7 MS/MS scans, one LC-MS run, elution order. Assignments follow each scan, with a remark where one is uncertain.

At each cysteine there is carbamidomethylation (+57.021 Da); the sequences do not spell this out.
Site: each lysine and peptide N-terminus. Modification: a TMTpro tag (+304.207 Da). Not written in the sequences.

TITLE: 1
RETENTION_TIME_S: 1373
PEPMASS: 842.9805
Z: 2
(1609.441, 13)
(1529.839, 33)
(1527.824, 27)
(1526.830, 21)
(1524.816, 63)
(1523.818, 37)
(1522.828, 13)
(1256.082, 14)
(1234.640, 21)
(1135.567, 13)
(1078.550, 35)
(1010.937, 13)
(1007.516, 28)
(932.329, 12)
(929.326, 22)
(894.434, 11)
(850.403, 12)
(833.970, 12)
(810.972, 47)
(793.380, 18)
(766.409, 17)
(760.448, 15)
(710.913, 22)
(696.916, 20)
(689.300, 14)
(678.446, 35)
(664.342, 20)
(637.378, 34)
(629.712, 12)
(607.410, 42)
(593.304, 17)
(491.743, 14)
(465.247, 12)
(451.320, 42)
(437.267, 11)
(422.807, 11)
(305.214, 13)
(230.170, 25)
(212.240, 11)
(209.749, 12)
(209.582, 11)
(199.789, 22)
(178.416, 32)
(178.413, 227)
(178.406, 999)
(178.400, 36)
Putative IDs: {"CQAETLAGVK": 0.90}
Matched peaks: whole tag = 305.214 | y1 = 451.320 | b1 = 465.247 | b2 = 593.304 | y3 = 607.410 | b3 = 664.342 | y4 = 678.446 | b4 = 793.380 | precursor-18(2+) = 833.970 | b5 = 894.434 | b6 = 1007.516 | b7 = 1078.550 | b8 = 1135.567 | b9 = 1234.640

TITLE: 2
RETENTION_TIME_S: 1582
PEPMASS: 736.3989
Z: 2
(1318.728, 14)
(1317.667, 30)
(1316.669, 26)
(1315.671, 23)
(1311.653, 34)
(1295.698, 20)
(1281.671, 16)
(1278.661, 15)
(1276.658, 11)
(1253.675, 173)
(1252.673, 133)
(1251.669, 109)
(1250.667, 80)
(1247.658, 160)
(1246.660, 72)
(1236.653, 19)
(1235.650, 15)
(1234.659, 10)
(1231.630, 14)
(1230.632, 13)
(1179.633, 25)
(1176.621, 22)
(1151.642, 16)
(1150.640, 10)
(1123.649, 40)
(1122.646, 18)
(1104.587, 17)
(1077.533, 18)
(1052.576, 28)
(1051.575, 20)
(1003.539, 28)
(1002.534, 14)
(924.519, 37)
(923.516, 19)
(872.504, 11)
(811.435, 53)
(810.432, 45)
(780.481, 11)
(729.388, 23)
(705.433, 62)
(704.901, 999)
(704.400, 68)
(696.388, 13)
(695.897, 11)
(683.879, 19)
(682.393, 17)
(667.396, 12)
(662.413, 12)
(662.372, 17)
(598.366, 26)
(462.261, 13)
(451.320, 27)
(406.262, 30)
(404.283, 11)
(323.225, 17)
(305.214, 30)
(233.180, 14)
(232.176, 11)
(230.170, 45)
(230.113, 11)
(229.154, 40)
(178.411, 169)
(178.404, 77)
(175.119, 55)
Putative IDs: {"TFQELQVM[Oxidation]R": 0.85}
Matched peaks: y1 = 175.119 | whole tag = 305.214 | b1 = 406.262 | y5-64 = 598.366 | precursor-64(2+) = 704.400 | b4 = 810.432 | b5 = 923.516 | y8-64 = 1002.534 | b6 = 1051.575 | a7 = 1122.646 | b7 = 1150.640

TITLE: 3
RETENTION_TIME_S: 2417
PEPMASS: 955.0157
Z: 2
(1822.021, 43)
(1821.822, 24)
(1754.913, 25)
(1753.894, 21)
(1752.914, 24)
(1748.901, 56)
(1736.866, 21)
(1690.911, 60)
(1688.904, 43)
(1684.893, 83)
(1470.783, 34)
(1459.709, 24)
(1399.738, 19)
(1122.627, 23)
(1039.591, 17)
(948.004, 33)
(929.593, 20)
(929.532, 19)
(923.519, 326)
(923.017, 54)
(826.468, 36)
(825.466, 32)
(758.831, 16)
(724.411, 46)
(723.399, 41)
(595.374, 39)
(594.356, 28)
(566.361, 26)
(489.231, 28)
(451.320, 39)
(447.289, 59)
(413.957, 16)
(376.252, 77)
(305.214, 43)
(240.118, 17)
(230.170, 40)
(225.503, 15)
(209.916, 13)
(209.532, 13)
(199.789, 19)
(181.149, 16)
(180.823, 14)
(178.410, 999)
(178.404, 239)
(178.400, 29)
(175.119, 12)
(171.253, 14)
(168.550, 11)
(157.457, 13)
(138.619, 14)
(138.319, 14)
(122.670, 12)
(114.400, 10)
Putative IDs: {"AAFEM[Oxidation]TLTEGSK": 0.90}
Matched peaks: whole tag = 305.214 | b1 = 376.252 | b2 = 447.289 | y1 = 451.320 | a3 = 566.361 | b3 = 594.356 | y3 = 595.374 | b4 = 723.399 | y4 = 724.411 | y5 = 825.466 | precursor-64(2+) = 923.017 | y7 = 1039.591 | y8-64 = 1122.627

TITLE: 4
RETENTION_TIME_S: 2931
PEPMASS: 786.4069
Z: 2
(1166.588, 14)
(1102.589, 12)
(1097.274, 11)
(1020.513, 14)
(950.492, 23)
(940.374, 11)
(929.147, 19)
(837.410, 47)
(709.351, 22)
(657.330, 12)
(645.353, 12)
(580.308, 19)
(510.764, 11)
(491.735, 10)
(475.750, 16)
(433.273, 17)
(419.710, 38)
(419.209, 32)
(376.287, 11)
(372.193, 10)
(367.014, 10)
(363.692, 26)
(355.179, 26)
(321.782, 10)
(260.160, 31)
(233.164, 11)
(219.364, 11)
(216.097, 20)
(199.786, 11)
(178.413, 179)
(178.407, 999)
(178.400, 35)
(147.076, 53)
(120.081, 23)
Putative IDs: {"QM[Oxidation]EQISQFLQ": 0.90}
Matched peaks: F immonium = 120.081 | y1 = 147.076 | y2 = 260.160 | b1 = 433.273 | b2 = 580.308 | b3-64 = 645.353 | b3 = 709.351 | b4 = 837.410 | b5 = 950.492

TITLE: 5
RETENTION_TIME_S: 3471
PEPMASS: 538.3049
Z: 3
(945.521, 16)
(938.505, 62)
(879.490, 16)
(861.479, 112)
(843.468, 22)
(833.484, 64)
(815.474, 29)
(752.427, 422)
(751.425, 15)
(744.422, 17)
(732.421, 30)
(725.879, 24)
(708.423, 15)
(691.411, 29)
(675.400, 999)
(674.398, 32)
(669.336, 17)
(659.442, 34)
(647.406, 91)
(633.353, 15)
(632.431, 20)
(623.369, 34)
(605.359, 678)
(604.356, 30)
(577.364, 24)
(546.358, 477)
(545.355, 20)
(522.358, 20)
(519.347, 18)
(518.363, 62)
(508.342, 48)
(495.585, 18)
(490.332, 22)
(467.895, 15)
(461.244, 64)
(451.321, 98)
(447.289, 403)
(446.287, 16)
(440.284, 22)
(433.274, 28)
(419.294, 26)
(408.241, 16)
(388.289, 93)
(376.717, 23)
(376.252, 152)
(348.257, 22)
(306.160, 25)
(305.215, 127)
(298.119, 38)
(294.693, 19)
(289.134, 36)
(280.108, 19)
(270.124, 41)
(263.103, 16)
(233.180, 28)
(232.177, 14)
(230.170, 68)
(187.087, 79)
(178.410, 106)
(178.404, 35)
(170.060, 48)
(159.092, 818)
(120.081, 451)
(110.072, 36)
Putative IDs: {"AAVEWFD[Dehydrated]GK": 0.90}
Matched peaks: F immonium = 120.081 | W immonium = 159.092 | whole tag = 305.215 | a1 = 348.257 | b1 = 376.252 | y4(2+) = 376.717 | a2 = 419.294 | b2 = 447.289 | y1 = 451.321 | y5-17(2+) = 461.244 | y2-18 = 490.332 | y2 = 508.342 | a3 = 518.363 | b3 = 546.358 | y3 = 605.359 | a4 = 647.406 | b4 = 675.400 | y4 = 752.427 | a5 = 833.484 | b5-18 = 843.468 | b5 = 861.479 | y5 = 938.505

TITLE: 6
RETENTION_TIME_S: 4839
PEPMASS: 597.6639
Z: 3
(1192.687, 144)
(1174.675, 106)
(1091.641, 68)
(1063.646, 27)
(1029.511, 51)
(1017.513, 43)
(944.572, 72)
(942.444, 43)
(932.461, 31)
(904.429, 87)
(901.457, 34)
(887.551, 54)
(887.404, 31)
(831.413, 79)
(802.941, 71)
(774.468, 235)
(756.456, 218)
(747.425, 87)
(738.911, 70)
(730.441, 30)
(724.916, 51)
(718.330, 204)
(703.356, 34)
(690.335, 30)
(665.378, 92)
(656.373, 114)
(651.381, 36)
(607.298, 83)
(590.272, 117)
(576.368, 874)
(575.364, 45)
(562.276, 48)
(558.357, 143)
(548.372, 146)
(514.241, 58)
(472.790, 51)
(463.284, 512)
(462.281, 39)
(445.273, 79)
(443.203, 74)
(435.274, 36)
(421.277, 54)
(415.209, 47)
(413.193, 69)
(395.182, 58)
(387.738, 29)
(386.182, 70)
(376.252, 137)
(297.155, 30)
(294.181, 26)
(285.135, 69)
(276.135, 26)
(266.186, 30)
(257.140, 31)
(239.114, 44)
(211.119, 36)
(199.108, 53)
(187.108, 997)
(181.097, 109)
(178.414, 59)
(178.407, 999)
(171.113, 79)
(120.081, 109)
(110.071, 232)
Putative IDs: {"ASLPTLGFTHFQPA": 0.99}
Matched peaks: H immonium = 110.071 | F immonium = 120.081 | internal LG = 171.113 | internal PT-18 = 181.097 | y2 = 187.108 | internal PT = 199.108 | internal TH-28 = 211.119 | internal TH = 239.114 | internal HF-28 = 257.140 | internal FQ = 276.135 | internal HF = 285.135 | y3-18 = 297.155 | b1 = 376.252 | internal FTH = 386.182 | internal HFQ = 413.193 | internal GFTH = 443.203 | b2-18 = 445.273 | b2 = 463.284 | internal THFQ = 514.241 | a3 = 548.372 | b3-18 = 558.357 | b3 = 576.368 | b10-18(2+) = 656.373 | b10(2+) = 665.378 | b11(2+) = 738.911 | b5-18 = 756.456 | b5 = 774.468 | b12(2+) = 802.941 | y8-17 = 887.404 | b6 = 887.551 | y8 = 904.429 | b7 = 944.572 | y9 = 1017.513 | a8 = 1063.646 | b8 = 1091.641 | b9-18 = 1174.675 | b9 = 1192.687

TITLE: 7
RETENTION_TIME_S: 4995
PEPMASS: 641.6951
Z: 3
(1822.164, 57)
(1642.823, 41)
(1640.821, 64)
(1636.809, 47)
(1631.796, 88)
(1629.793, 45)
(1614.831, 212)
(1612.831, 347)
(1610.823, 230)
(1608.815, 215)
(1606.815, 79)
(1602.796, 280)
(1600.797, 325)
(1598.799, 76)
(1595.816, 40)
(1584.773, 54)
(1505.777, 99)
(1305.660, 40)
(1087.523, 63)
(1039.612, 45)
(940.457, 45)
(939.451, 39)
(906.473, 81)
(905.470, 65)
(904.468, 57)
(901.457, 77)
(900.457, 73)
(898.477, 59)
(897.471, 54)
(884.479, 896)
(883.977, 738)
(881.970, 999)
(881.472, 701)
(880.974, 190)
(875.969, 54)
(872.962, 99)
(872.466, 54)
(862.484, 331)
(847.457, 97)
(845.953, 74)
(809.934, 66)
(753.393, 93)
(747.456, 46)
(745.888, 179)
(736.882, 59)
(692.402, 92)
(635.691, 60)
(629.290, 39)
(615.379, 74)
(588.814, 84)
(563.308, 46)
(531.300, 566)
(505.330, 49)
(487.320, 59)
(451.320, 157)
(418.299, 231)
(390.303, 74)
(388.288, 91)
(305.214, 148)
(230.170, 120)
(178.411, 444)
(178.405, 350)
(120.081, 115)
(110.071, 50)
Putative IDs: {"ISLEDIQAFEK and a sodium ion in place of a proton (+21.982 Da), position not fixed by the fragments": 0.75}
Matched peaks: F immonium = 120.081 | whole tag = 305.214 | a1 = 390.303 | b1 = 418.299 | y1 = 451.320 | b2-18 = 487.320 | b2 = 505.330 | y7(2+) = 588.814 | precursor-18(3+) = 635.691 | b4 = 747.456 | y10(2+) = 753.393 | y6 = 1039.612 | y8 = 1305.660 | y10 = 1505.777

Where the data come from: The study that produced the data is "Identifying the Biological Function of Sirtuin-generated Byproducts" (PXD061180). Origin (species): Homo sapiens. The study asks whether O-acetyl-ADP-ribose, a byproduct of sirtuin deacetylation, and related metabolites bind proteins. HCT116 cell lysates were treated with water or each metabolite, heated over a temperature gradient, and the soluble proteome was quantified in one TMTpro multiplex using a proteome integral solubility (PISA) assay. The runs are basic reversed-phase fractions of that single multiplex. Sample conditions: strain: HCT116; material: cell lysate; extract: soluble fraction after 48-58 °C heat gradient; multiplexed treatments: water control, O-acetyl-ADP-ribose, ADP-ribose, nicotinamide, NAD, AMP (1 mM each). Digestion of the proteins employed trypsin. For these measurements the instrument was Orbitrap Fusion Lumos and fragmentation was done by HCD.